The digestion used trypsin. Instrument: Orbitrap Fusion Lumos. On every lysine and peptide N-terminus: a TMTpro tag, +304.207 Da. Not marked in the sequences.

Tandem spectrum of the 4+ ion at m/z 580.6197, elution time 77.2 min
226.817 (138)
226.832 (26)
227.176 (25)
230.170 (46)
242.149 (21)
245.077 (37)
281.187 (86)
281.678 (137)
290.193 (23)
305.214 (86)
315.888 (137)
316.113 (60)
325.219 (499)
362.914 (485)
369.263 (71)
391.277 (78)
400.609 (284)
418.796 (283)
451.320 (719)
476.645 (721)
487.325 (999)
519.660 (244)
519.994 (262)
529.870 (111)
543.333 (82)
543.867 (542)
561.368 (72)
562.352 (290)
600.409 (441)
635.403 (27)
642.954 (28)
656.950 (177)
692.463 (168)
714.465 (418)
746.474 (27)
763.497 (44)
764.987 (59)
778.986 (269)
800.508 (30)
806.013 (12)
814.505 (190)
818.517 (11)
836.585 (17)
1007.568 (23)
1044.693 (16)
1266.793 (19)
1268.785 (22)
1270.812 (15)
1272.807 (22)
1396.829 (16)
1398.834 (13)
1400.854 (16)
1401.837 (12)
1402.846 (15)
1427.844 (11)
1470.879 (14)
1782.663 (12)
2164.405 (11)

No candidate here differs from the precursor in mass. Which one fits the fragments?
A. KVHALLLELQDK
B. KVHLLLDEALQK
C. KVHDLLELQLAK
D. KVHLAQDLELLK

The answer is KVHLLLDEALQK, option B. Matched ions (b and y): 8 for A, 21 for B, 10 for C and 9 for D.

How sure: very high
Peaks accounted for:
m/z 227.18: internal LL
m/z 242.15: internal LQ
m/z 245.08: internal DE
m/z 281.68: y2-NH3++
m/z 290.19: y2++
m/z 305.21: intact tag
m/z 316.11: internal DEA
m/z 325.22: b3+++
m/z 362.91: b4+++
m/z 369.26: b1++
m/z 400.61: b5+++
m/z 418.80: b2++
m/z 451.32: y1
m/z 476.65: b7+++
m/z 487.33: b3++
m/z 519.66: b8+++
m/z 519.99: b8+++ 13C
m/z 543.33: b9+++
m/z 543.87: b4++
m/z 561.37: y2-H2O
m/z 562.35: y2-NH3
m/z 600.41: b5++
m/z 656.95: b6++
m/z 692.46: y3
m/z 714.47: b7++
m/z 746.47: y4-NH3
m/z 763.50: y4
m/z 778.99: b8++
m/z 814.51: b9++
m/z 836.59: b2
m/z 1007.57: y6